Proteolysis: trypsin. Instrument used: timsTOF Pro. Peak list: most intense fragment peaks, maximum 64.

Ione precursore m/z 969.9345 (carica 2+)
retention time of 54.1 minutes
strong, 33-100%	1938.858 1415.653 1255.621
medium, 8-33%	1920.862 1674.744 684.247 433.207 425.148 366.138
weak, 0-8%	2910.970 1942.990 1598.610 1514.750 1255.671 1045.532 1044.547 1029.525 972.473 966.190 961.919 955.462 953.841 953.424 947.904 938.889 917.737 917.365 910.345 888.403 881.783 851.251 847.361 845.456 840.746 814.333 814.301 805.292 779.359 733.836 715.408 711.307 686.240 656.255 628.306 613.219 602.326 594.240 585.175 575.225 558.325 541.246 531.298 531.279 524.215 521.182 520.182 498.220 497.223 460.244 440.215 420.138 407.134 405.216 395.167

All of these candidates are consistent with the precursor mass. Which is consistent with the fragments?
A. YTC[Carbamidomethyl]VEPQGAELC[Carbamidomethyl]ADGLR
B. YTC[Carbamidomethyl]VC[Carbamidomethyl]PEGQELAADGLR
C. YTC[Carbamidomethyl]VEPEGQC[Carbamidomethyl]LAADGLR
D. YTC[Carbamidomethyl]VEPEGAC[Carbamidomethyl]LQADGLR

B, YTC[Carbamidomethyl]VC[Carbamidomethyl]PEGQELAADGLR.

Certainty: 99%
Fragment annotation:
| m/z | ion |
|---|---|
| 460.244 | y4 |
| 531.298 | y5 |
| 602.326 | y6 |
| 715.408 | y7 |
| 1029.525 | y10 |
| 1255.621 | y12 |
| 628.306 | y12++ |
| 1415.653 | y13 |
| 1514.750 | y14 |
| 1674.744 | y15 |
| 888.403 | y16++ |
| 425.148 | b3 |
| 524.215 | b4 |
| 684.247 | b5 |
| 910.345 | b7 |
| 407.134 | b3-H2O |
| 656.255 | a5 |
| 1938.858 | precursor |
| 420.138 | int(C[Carbamidomethyl]VC[Carbamidomethyl]) |
| 521.182 | int(TC[Carbamidomethyl]VC[Carbamidomethyl]) |